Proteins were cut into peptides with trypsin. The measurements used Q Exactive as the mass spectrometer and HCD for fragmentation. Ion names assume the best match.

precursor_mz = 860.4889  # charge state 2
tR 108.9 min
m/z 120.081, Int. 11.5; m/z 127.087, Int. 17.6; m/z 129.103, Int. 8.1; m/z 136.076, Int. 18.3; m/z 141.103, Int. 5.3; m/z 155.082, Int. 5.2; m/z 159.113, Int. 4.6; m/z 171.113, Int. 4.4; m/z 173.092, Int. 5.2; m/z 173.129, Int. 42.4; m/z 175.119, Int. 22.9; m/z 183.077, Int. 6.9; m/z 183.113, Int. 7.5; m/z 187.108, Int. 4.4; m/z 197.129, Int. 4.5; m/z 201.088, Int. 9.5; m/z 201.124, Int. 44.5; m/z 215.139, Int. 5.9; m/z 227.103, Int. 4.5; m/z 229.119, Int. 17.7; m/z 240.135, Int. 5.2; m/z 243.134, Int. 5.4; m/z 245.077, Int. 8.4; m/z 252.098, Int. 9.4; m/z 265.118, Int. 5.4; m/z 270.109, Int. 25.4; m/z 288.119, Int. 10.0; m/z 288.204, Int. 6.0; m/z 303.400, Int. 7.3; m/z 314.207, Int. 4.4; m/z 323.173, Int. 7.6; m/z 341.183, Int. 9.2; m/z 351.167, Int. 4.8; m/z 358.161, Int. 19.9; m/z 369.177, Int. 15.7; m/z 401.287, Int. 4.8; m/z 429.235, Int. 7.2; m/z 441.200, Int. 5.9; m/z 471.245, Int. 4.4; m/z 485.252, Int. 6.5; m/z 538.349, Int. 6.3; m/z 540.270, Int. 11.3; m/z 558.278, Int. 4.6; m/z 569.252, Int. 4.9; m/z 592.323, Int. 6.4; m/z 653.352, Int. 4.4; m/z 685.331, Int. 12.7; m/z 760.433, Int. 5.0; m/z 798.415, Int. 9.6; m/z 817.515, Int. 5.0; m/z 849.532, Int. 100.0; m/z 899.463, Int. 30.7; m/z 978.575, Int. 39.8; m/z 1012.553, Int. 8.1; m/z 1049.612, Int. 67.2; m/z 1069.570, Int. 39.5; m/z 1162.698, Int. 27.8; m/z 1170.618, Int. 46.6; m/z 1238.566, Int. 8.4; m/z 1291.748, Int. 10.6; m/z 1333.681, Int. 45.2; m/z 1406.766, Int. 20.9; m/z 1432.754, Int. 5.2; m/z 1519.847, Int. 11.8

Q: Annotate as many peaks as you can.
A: y1 +R (175.119), y2 +I (288.204), y3 +L (401.287), y4 +H (538.349), y7 +PLT (849.532), y8 +E (978.575), y9 +A (1049.612), y10 +L (1162.698), y11 +E (1291.748), y12 +D (1406.766), y13 +L (1519.847), y13²⁺ (760.433), b2 +TV (201.124), b3 +L (314.207), b4 +D (429.235), b5 +E (558.278), b2-H2O (183.113), b5-H2O (540.270), b6-H2O (653.352), a2 (173.129), int(LT-H2O) (197.129), int(LT) (215.139), int(EP) (227.103), int(LD) (229.119), int(EL) (243.134), int(DE) (245.077), int(LDE) (358.161), int(LDEL) (471.245)

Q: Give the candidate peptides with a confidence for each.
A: TVLDELAEPLTHLIR 0.99
Likely interfering peptide: EASVYTGITIAEYFR, charge 2, m/z 860.43; its peaks: b2 (201.088), b3 (288.119), y3 (485.252), y5 (685.331), y6 (798.415), y7 (899.463), y8 (1012.553), y9 (1069.570), y10 (1170.618), y11 (1333.681), y12 (1432.754)